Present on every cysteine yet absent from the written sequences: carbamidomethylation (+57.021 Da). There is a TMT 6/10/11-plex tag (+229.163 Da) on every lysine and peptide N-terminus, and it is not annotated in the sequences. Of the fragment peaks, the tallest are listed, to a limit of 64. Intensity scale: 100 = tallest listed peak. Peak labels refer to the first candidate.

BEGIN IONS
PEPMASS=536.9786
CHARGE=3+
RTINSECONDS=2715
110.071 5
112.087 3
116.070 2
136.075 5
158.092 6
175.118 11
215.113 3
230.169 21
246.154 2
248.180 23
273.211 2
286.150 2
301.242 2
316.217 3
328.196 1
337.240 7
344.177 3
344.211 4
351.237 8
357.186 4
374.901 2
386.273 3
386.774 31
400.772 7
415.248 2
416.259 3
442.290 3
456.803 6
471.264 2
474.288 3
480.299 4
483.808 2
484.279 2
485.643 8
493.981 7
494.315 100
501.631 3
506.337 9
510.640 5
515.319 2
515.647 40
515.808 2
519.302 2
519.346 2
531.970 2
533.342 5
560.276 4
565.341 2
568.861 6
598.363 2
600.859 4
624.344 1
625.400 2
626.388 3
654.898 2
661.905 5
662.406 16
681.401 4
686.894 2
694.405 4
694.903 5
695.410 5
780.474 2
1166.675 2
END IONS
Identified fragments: {"y1": 175.118, "y4": 416.259, "b1": 344.211, "b2^2+": 351.237, "b3^2+": 400.772, "b4^2+": 474.288, "y1-NH3": 158.092, "y2-NH3": 215.113, "y3-NH3": 328.196, "y6-CH4SO": 598.363, "b7-NH3^2+": 624.344, "a1": 316.217, "p-CH4SO^3+": 515.647, "R-NH3 immonium": 112.087, "intact tag": 230.169}
Shortlist: {"NKVM[+15.9949]M[+15.9949]VALGR": 0.90}
Monoisotopic mass: 1607.9257 Da | Bonds covered: 6 of 9 | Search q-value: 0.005 | Protein match: mRNA turnover protein 4 homolog (Mrto4, Q9D0I8) | Taxon: Mus musculus | Neutral mass: 1607.914 Da | Order not fixed by the main ion series: M5-V6, A7-G9

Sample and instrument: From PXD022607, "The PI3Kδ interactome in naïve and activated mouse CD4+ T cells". Sample from Mus musculus. Conditions of this sample: material: CD4+ T cell blasts; extract: streptavidin affinity purification; mixed: p110δ-AviTag vs control pull-down, unstimulated vs TCR-stimulated. Digestion of the proteins employed trypsin. The spectra come from Q Exactive Plus, and fragmentation was by HCD.